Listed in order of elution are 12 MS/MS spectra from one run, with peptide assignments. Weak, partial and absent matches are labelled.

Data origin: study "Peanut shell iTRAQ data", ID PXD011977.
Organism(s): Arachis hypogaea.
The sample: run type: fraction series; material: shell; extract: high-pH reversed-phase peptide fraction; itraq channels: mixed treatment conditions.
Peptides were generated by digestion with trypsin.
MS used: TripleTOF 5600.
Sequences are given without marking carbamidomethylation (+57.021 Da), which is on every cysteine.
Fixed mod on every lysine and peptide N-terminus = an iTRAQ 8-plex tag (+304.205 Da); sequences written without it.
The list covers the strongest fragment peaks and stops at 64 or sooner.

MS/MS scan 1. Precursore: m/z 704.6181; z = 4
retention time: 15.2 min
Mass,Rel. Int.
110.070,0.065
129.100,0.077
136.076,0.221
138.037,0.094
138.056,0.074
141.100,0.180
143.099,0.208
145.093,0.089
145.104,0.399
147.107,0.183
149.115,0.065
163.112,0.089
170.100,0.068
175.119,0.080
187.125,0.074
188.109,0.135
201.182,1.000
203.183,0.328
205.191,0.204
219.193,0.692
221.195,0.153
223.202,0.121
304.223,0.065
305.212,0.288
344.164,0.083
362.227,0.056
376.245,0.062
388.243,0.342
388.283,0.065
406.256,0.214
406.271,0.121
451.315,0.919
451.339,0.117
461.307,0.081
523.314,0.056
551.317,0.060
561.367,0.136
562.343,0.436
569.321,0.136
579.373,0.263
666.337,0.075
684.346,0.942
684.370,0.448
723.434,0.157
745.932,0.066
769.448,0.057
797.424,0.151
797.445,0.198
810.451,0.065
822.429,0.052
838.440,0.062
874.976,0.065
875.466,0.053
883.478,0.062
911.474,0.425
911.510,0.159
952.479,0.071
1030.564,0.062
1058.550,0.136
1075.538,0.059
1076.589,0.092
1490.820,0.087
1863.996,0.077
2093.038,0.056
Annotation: imm. Y = 136.076, intact tag = 305.212, b1 = 406.256, y1 = 451.315, b2-H2O = 551.317, y2-H2O = 561.367, y2-NH3 = 562.343, b2 = 569.321, y2 = 579.373, b3-H2O = 666.337, b3 = 684.346, y4 = 723.434, b7(2+) = 745.932, b4 = 797.445, b8(2+) = 810.451, y5 = 838.440, b9(2+) = 874.976, a5 = 883.478, b5 = 911.474, b6 = 1058.550, b13(2+) = 1075.538, b7 = 1490.820, b12 = 2093.038
Suggested sequence: TYDLNFKEENN[Deamidated]DGSQK
Chance of being right: 45%
Alternatives: TYDLNFKEEN[Deamidated]NDGSQK - 40%; TYDLNFKEENNDGSQK isolated at M+1 - 5%

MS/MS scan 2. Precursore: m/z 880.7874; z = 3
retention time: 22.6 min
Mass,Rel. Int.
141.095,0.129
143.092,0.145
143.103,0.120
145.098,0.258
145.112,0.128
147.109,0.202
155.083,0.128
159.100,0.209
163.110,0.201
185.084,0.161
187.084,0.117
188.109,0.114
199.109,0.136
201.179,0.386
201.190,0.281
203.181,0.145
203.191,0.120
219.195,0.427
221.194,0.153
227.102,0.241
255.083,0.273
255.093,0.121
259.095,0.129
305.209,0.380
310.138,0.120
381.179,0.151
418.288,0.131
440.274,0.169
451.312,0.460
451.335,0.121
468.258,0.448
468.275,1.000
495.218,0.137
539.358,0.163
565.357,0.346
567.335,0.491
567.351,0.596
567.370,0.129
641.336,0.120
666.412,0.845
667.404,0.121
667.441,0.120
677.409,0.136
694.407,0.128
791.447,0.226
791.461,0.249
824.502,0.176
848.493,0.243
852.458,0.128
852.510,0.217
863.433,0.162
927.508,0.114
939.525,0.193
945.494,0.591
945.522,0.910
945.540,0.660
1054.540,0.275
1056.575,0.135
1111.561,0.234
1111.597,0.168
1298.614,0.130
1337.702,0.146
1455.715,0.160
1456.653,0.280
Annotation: intact tag = 305.209, PGPE internal = 381.179, a1 = 440.274, y1 = 451.312, b1 = 468.275, PGPEN internal = 495.218, a2 = 539.358, y2 = 565.357, b2 = 567.351, b3 = 666.412, y3 = 694.407, y4 = 791.461, y5 = 848.493, y6-H2O = 927.508, b5 = 939.525, y6 = 945.522, b6 = 1054.540, y7-NH3 = 1056.575, b7 = 1111.561
Suggested sequence: YVVWSN[Deamidated]GPETEQPGPENK
Chance of being right: 99%

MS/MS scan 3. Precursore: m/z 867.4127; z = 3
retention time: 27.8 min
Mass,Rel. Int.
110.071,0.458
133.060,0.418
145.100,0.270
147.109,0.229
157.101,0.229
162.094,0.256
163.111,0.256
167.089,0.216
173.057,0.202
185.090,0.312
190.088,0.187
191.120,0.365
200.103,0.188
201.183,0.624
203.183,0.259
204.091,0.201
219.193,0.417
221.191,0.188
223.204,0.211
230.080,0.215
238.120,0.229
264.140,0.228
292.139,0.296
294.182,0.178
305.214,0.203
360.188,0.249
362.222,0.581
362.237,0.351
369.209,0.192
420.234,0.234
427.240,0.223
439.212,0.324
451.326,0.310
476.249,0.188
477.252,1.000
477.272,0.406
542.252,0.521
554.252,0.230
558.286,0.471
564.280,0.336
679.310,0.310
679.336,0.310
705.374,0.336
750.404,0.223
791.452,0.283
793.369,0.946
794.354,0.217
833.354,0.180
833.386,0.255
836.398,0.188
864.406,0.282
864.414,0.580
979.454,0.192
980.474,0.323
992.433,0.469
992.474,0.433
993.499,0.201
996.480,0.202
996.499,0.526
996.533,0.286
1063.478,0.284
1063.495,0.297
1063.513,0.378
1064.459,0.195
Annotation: imm. H = 110.071, y1 = 133.060, y2-NH3 = 173.057, y3-NH3 = 230.080, PGH internal = 292.139, intact tag = 305.214, y4 = 360.188, b1 = 362.237, PGHF internal = 439.212, b2 = 477.252, y6 = 558.286, b4 = 679.310, b5 = 793.369, b6 = 864.406, y10-NH3 = 979.454, b7 = 992.474, y10 = 996.499, b8 = 1063.495
Suggested sequence: GN[Deamidated]SN[Deamidated]NAQAPSIEDPGHFPTLGGN
Chance of being right: 50%
Alternatives: GNSN[Deamidated]N[Deamidated]AQAPSIEDPGHFPTLGGN - 25%; GN[Deamidated]SNN[Deamidated]AQAPSIEDPGHFPTLGGN - 20%
Localization is not certain.

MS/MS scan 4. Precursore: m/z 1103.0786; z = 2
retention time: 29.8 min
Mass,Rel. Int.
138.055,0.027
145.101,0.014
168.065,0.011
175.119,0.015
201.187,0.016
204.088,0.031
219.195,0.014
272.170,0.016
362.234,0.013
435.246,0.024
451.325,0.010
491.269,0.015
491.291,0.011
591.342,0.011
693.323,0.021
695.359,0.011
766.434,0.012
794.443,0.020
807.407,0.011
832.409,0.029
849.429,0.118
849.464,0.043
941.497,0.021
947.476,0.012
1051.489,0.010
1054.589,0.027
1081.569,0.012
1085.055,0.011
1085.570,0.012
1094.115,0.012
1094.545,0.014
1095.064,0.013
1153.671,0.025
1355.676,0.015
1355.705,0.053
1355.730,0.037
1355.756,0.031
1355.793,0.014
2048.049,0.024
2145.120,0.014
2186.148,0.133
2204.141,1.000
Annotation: y1 = 175.119, b1 = 362.234, b2 = 491.269, y4 = 591.342, b4 = 695.359, a5 = 766.434, b5 = 794.443, y7-NH3 = 832.409, y7 = 849.429, b6 = 941.497, y9 = 1051.489, b7 = 1054.589, b8 = 1153.671, b10 = 1355.705, precursor = 2204.141
Suggested sequence: GEFGVFLVSN[Deamidated]GSNRPYR isolated at M+1
Chance of being right: 90%

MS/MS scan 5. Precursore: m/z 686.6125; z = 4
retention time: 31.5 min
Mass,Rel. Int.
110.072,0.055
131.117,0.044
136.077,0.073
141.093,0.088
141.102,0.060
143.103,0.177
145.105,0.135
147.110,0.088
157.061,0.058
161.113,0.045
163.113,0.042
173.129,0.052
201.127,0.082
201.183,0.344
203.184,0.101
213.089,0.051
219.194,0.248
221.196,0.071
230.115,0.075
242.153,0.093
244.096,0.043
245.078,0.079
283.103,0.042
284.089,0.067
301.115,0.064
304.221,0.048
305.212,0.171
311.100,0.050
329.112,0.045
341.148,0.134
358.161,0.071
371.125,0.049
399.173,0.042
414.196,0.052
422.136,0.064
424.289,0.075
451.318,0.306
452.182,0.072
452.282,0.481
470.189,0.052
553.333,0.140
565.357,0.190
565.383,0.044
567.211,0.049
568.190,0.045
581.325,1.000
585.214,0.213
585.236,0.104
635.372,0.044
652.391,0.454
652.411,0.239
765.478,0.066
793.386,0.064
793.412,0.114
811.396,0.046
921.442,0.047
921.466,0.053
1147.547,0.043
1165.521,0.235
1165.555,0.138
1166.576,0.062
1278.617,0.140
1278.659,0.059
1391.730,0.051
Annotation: PN[Deamidated] internal = 213.089, LQ internal = 242.153, ED internal = 245.078, QGD internal = 301.115, intact tag = 305.212, PN[Deamidated]Q internal = 341.148, EDL internal = 358.161, LQGD internal = 414.196, a1 = 424.289, y1 = 451.318, b1 = 452.282, EPN[Deamidated]Q internal = 470.189, a2 = 553.333, y2 = 565.357, b2 = 581.325, PN[Deamidated]QED internal = 585.214, y3-NH3 = 635.372, y3 = 652.391, y4 = 765.478, b4 = 793.412, b5 = 921.466, b7 = 1165.521, b8 = 1278.617
Suggested sequence: FEPN[Deamidated]QEDLILQGDSSISNK
Chance of being right: 95%

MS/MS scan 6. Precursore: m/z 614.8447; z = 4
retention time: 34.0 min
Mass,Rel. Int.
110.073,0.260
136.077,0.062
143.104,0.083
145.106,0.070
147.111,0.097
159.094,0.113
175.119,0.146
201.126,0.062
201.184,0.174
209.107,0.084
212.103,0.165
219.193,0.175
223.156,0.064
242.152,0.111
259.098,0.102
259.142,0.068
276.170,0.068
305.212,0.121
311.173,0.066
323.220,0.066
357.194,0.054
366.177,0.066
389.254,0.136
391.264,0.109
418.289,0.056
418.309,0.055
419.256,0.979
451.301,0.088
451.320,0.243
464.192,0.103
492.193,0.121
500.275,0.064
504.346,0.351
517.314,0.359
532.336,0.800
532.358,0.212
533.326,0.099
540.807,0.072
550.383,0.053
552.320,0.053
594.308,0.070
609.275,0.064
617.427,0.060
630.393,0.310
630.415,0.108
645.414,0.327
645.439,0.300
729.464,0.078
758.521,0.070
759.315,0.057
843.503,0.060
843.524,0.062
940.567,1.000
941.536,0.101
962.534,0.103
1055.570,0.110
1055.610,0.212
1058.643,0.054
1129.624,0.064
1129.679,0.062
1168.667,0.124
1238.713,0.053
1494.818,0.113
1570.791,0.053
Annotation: imm. H = 110.073, y1 = 175.119, PN internal = 212.103, LQ internal = 242.152, y2-NH3 = 259.142, y2 = 276.170, intact tag = 305.212, PNV internal = 311.173, HID internal = 366.177, y3 = 389.254, a1 = 391.264, b1 = 419.256, y4-NH3 = 500.275, a2 = 504.346, y4 = 517.314, b2 = 532.336, a3 = 617.427, y5 = 630.393, b3 = 645.414, y6 = 729.464, b4 = 758.521, y7 = 843.503, y8 = 940.567, y9 = 1055.570, y10 = 1168.667, y14 = 1570.791
Suggested sequence: NLILQGDAHIDPNVLQLTR with a sodium ion in place of a proton (+21.982 Da) (unlocalised)
Chance of being right: 90%

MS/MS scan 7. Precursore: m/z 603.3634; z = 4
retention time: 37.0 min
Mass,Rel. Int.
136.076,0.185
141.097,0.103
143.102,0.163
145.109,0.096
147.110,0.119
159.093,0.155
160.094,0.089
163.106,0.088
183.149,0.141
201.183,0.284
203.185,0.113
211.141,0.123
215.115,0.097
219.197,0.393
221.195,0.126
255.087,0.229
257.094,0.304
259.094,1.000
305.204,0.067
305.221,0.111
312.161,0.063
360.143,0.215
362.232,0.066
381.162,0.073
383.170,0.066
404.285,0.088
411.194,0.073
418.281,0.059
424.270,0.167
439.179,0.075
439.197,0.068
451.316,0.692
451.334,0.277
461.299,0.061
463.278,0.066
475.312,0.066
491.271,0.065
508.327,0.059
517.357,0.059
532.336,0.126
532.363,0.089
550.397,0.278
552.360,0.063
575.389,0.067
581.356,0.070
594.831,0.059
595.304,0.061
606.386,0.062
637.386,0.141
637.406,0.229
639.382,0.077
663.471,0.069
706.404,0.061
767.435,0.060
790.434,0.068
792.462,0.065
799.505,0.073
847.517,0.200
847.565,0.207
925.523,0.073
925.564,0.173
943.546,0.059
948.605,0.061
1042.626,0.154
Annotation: b1 = 362.232, y1 = 451.316, b2 = 475.312, b3 = 532.336, y2 = 550.397, y3 = 663.471, b6 = 799.505, b8-H2O = 925.523, b8 = 943.546, b9 = 1042.626
Suggested sequence: GLGAPVGSVIVGSNSFIVK isolated at M+1
Chance of being right: 80%
Alternatives: GLGAPVGSVIVGSN[Deamidated]SFIVK - 20%
Deamidation and a 13C precursor both add about 1 Da.

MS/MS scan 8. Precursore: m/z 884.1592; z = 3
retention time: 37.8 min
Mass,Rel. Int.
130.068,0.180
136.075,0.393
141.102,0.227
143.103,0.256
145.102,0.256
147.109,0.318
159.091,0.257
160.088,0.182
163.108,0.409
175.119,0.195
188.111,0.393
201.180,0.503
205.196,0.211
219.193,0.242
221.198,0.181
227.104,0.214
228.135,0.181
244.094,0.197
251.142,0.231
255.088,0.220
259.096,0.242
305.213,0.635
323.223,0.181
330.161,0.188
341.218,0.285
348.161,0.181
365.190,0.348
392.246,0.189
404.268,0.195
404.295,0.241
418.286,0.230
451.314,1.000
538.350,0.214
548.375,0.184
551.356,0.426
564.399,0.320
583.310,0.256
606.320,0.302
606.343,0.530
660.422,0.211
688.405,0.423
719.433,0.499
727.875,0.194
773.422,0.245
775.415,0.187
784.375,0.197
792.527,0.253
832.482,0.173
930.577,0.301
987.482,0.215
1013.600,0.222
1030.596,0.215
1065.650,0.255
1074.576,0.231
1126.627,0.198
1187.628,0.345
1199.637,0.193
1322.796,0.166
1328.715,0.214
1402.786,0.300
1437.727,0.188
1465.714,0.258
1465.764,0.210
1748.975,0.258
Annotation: intact tag = 305.213, y1 = 451.314, b2 = 551.356, y2 = 564.399, a3 = 660.422, b3 = 688.405, b11-H2O(2+) = 727.875, b15(2+) = 987.482, b7 = 1126.627
Suggested sequence: VFHPNINSN[Deamidated]GSICLDILK
Chance of being right: 60%
Alternatives: VFHPNINSNGSICLDILK isolated at M+1 - 5%; other - 35%
Deamidation and a 13C precursor both add about 1 Da.

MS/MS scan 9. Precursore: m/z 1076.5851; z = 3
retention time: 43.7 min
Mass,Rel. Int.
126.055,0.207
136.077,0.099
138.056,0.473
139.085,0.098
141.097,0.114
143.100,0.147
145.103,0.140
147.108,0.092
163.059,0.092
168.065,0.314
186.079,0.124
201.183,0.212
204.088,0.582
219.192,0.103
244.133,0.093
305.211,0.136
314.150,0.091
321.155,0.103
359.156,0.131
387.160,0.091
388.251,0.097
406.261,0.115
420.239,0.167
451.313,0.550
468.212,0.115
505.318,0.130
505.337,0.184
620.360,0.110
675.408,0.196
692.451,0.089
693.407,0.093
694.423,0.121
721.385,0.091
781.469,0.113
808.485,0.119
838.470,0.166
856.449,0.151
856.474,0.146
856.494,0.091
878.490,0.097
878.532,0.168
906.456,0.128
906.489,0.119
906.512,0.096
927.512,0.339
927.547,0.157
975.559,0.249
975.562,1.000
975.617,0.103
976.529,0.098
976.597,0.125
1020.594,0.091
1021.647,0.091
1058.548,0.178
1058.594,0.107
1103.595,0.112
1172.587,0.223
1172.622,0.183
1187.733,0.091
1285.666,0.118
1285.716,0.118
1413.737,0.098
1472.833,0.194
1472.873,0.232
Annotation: imm. Y = 136.077, intact tag = 305.211, b1 = 406.261, y1 = 451.313, b2 = 505.337, y2-NH3 = 620.360, b4-H2O = 675.408, b4 = 693.407, y3 = 694.423, b5-H2O = 838.470, b5 = 856.474, y5 = 878.490, b6 = 927.512, y6 = 975.559, b7 = 1058.548, b8 = 1172.587, b9 = 1285.666, b10 = 1413.737
Suggested sequence: TVSTYAMNLQQLDN[Deamidated]GVVIPPSGWK
Chance of being right: 45%
Alternatives: TVSTYAMNLQQLDNGVVIPPSGWK isolated at M+1 - 40%; other - 15%
Deamidation and a 13C precursor both add about 1 Da.

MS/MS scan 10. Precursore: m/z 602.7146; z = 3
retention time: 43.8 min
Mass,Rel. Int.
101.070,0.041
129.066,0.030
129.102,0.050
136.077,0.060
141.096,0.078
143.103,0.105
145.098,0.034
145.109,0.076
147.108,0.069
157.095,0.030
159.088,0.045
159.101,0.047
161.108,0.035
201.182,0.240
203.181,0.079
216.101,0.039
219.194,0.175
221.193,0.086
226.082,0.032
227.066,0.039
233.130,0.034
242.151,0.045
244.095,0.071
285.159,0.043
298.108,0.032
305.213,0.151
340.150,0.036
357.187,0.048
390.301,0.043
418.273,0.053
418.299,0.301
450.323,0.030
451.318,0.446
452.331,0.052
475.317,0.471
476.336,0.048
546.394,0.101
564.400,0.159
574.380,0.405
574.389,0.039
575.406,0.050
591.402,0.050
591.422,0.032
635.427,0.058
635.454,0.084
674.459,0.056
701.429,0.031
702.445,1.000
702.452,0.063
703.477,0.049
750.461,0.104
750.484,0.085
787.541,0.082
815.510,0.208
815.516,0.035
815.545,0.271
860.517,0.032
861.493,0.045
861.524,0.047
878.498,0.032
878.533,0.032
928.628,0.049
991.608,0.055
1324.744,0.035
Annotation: imm. Q = 101.070, QI internal = 242.151, intact tag = 305.213, a1 = 390.301, b1 = 418.299, y1 = 451.318, b2 = 475.317, a3 = 546.394, y2 = 564.400, b3 = 574.389, y3 = 635.427, b4 = 702.445, y4 = 750.461, b5 = 815.516, y5-NH3 = 861.493, y5 = 878.533, b6 = 928.628, y6 = 991.608
Suggested sequence: IGVQIIQN[Deamidated]ALK
Chance of being right: 98%

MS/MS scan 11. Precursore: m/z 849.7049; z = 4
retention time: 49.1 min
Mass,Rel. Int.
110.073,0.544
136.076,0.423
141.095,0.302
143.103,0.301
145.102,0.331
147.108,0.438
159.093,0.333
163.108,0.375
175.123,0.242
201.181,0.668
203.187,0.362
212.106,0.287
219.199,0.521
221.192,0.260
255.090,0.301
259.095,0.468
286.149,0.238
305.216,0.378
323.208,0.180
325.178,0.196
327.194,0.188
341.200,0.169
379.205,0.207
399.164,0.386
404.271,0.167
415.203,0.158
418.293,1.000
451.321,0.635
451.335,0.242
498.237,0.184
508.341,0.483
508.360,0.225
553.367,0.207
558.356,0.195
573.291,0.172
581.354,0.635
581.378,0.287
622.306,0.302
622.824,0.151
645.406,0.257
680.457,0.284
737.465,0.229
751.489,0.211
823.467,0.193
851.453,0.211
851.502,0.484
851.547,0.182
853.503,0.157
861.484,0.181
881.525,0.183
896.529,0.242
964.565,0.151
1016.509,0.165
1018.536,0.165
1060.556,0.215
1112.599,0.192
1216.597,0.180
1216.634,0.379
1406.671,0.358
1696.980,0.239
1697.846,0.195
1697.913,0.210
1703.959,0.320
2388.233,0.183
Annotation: imm. H = 110.073, imm. Y = 136.076, imm. W = 159.093, intact tag = 305.216, y3(2+) = 323.208, y4-NH3(2+) = 379.205, PWD internal = 399.164, b1 = 418.293, y1 = 451.321, PWDV internal = 498.237, y2 = 508.341, a2 = 553.367, b2 = 581.354, y3 = 645.406, b5 = 851.502, y5 = 861.484, b6 = 964.565, y18(2+) = 1216.597, b18 = 2388.233
Suggested sequence: IYVGNLPWDVDN[Deamidated]GRLEQIFSEHGK
Chance of being right: 65%
Alternatives: IYVGNLPWDVDNGRLEQIFSEHGK isolated at M+1 - 20%; other - 15%

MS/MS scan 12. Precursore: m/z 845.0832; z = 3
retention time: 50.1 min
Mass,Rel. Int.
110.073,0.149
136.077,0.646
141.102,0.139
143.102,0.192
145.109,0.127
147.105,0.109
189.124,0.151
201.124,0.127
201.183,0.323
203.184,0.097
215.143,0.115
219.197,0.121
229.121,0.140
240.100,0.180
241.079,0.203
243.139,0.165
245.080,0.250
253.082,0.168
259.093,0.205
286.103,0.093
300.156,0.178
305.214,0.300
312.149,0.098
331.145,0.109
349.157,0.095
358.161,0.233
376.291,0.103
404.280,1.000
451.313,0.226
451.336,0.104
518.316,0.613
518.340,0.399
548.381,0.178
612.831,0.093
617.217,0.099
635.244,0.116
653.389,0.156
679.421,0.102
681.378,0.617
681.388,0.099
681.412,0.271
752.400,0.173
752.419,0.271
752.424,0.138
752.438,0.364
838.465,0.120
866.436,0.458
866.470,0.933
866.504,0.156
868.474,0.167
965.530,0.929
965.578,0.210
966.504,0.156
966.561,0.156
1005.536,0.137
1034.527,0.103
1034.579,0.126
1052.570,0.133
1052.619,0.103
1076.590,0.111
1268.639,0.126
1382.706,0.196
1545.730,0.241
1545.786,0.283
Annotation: imm. Y = 136.077, y2 = 189.124, y3-H2O = 300.156, intact tag = 305.214, LDE internal = 358.161, a1 = 376.291, b1 = 404.280, b2 = 518.316, a3 = 653.389, b3 = 681.388, b4 = 752.424, b5 = 866.470, b6 = 965.530, b7 = 1052.570, b9 = 1268.639, b10 = 1382.706, b11 = 1545.730
Suggested sequence: VNYANVSTN[Deamidated]NYALDEIEEVA
Chance of being right: 90%
Alternatives: VNYANVSTNN[Deamidated]YALDEIEEVA - 5%
Localization is not certain.